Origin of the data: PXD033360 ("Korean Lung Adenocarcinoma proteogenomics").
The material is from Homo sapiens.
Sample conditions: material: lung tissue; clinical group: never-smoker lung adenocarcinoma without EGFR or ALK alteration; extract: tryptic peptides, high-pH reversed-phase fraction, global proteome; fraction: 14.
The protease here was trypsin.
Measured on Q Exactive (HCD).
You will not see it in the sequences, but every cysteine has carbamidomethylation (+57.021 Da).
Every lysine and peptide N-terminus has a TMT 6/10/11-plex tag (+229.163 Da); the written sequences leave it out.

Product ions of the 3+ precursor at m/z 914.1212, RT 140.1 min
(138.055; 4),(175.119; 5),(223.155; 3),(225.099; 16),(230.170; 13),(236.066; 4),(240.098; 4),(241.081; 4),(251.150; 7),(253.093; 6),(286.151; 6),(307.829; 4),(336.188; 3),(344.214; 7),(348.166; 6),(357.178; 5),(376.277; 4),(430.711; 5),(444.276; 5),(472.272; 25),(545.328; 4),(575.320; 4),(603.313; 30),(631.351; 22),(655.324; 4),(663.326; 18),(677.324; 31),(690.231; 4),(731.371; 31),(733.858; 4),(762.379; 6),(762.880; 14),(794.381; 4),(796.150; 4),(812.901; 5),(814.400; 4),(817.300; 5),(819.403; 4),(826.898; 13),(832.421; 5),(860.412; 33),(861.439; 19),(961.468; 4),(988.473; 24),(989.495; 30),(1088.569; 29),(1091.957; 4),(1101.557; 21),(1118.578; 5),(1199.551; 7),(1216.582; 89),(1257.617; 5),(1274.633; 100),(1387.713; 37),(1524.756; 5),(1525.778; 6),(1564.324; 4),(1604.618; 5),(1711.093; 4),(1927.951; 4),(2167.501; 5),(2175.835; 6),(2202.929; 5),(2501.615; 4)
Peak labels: 175.119 y1 +R; 631.351 y6; 861.439 y8 +TE; 989.495 y9 +Q; 1088.569 y10 +V; 1274.633 y12 +GE; 1387.713 y13 +L; 344.214 b1 +N; 472.272 b2 +Q; 603.313 b3 +M; 731.371 b4 +Q; 860.412 b5 +E; 988.473 b6 +Q; 1101.557 b7 +L; 1216.582 b8 +D; 677.324 b9++ +H; 733.858 b10++ +L; 762.379 b11++ +G; 826.898 b12++ +E; 286.151 y2-NH3; 1257.617 y12-NH3; 1199.551 b8-NH3; 444.276 a2; 575.320 a3; 832.421 a5; 223.155 int HL-CO; 225.099 int DH-CO; 251.150 int HL; 253.093 int DH; 357.178 int QLD; 230.170 tag ion
Proposed peptide: NQMQEQLDHLGEVQTESAGIQR
Confidence: 0.99
Could also be: none in contention
Molecular formula: C110[13C]4H187N34[15N]O41S
Monoisotopic mass: 2739.3449 Da
Precursor mass error: -1.1 ppm
Intensity explained: 79%
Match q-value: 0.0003
Species: Homo sapiens
Observed mass: 2739.342 Da